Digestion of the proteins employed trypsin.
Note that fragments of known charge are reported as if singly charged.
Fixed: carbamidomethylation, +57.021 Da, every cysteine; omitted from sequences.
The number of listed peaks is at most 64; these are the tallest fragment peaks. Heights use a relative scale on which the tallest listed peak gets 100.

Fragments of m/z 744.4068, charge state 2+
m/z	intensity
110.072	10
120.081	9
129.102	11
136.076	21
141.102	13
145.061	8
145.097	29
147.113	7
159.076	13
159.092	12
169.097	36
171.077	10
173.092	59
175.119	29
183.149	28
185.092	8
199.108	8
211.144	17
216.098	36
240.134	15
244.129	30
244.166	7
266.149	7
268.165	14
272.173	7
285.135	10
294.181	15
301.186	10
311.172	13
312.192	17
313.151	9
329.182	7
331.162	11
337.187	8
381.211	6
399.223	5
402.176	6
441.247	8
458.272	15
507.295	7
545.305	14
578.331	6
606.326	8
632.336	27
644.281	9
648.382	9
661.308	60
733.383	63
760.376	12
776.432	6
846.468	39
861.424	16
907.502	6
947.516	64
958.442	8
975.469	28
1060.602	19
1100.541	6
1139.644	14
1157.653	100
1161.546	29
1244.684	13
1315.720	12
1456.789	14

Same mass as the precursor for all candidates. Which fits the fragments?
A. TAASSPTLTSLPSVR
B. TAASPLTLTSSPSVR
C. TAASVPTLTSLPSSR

The answer is B, TAASPLTLTSSPSVR.

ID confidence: near certain
Assigned peaks:
145.097  a2
159.076  AS internal
173.092  b2
175.119  y1
183.149  PL-CO internal
185.092  SP internal
211.144  PL internal
244.129  b3
294.181  PLT-H2O internal
312.192  PLT internal
313.151  b4-H2O
331.162  b4
399.223  SPLT internal
441.247  y4-NH3
458.272  y4
545.305  y5
632.336  y6
733.383  y7
846.468  y8
947.516  y9
1060.602  y10
1139.644  y11-H2O
1157.653  y11
1244.684  y12
1315.720  y13